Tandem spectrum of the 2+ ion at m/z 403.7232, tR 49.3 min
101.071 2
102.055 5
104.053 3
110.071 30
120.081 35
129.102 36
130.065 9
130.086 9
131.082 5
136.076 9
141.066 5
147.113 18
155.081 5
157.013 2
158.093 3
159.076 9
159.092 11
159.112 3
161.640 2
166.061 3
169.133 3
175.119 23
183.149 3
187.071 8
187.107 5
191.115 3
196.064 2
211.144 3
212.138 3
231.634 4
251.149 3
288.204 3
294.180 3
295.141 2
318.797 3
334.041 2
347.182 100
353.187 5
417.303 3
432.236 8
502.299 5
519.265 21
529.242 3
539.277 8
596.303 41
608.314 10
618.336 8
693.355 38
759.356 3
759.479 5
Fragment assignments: 147.113: y1+ +K, 294.180: y2+ +F, 539.277: y5+ +ASS, 596.303: y6+ +G, 693.355: y7+ +P, 347.182: y7++, 211.144: b2+ +IP, 129.102: y1-H2O+, 130.086: y1-NH3+, 183.149: a2+, 131.082: int(AS-CO), 141.066: int(AS-H2O), 155.081: int(PG), 159.076: int(AS), 120.081: imm(F)
Best hit: IPGASSFK
P(correct): 98%
Lower-ranked matches: none
Modifications: none
Molecular formula: C37H59N9O11
Calculated mass: 805.4334 Da
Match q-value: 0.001
Species: Mus musculus
Observed mass: 805.432 Da
Order taken from the database: A4-S6

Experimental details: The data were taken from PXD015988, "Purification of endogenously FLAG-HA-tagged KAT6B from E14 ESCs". Taxonomy: Mus musculus. Recorded for this sample: strain: E14 embryonic stem cells; material: nuclear extract; genotype: endogenous N-terminal FLAG-HA-tagged Kat6b; treatment: FLAG affinity purification, bait KAT6B; extract: anti-FLAG pull-down eluate, in-gel trypsin digest. The digestion used trypsin. The measurements used Orbitrap Fusion Lumos as the mass spectrometer and HCD for fragmentation.